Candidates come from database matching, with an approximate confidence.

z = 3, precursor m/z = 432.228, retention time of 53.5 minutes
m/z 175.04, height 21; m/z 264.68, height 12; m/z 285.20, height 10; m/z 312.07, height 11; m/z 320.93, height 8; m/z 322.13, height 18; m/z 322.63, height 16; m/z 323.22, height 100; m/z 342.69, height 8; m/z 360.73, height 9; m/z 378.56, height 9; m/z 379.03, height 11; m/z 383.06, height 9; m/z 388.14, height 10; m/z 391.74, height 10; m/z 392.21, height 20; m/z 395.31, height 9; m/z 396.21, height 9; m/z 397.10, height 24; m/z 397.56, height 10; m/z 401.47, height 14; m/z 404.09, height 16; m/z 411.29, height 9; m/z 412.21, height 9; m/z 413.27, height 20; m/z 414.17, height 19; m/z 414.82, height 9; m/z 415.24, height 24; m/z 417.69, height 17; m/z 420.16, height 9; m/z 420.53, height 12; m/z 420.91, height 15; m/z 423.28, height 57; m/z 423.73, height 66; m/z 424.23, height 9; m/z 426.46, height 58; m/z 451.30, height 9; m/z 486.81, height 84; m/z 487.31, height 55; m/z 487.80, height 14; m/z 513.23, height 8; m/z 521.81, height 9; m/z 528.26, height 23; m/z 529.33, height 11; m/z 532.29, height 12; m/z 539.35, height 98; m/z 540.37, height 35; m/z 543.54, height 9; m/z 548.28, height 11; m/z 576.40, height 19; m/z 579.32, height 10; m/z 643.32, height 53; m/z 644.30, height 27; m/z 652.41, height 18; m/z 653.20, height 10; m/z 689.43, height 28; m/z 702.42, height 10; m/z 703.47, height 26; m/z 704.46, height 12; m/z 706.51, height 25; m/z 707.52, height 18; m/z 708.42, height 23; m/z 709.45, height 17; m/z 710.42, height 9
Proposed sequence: (tmtpro)-SFLDDTHR (0.99)
Modified residues: a TMTpro tag on the N-terminus
Molecular formula: C50[13C]7H88N14[15N]2O18
Calculated monoisotopic mass: 1293.6638 Da
Bond coverage: 6 of 7
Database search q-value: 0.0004
From protein: Oxidoreductase (KY5_1978c, A0A291Q661)
Species: Streptomyces formicae
Order taken from the database: T6-H7
Annotated peaks:
* 175.04 = y1
* 413.27 = y3
* 528.26 = y4
* 264.68 = y4²⁺
* 643.32 = y5
* 322.13 = y5²⁺
* 392.21 = b1
* 539.35 = b2
* 652.41 = b3
* 396.21 = y3-NH3
* 426.46 = prec-H2O³⁺
* 540.37 = b2+i
* 644.30 = y5+i

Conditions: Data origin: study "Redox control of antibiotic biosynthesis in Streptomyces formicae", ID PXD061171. The analysed material came from Streptomyces formicae. Conditions of this sample: material: whole-cell biomass; medium: SFM agar; time: 5 days growth. Enzymatic digestion was performed using trypsin. Data were collected with CID fragmentation on Orbitrap Eclipse. MS2 resolution: low (0.5 m/z tolerance).